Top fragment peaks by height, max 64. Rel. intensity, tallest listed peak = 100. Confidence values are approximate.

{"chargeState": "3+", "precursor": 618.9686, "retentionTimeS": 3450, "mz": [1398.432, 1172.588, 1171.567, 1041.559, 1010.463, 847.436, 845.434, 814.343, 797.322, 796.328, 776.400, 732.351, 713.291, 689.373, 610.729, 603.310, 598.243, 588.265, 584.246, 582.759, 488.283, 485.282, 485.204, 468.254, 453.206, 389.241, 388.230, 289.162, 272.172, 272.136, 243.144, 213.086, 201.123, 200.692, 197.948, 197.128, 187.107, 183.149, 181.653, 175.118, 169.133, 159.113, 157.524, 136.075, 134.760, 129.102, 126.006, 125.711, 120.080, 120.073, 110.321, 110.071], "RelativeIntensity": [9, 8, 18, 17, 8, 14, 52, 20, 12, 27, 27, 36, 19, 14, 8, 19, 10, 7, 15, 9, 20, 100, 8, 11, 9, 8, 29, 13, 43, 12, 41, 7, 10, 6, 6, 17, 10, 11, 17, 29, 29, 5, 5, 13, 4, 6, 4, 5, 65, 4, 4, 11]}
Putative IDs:
  HSIDMETPVLEDALER (almost certain)
Mods: none; Formula: C78H127N21O29S; Mass error: +0.6 ppm
Fragment assignments:
ion	m/z
y_1	175.12
y_4	488.28
y_5	603.31
y_6	732.35
y_7	845.43
y_9	1041.56
b_4	453.21
b_5	584.25
b_6	713.29
b_7	814.34
b_9	1010.46
b_7-H2O	796.33
H immonium	110.07

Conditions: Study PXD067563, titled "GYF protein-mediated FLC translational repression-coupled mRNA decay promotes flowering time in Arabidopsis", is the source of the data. The sample comes from Arabidopsis thaliana. Experimental condition: material: seedlings; time: 1 week old; genotype: gyf-1 complemented with pGYF1-GYF1-GFP; treatment: GFP-Trap pull-down; extract: GFP-Trap immunoprecipitate, on-bead digest. Peptides were produced with trypsin as the protease. Instrument: Orbitrap Eclipse (fragmentation by HCD).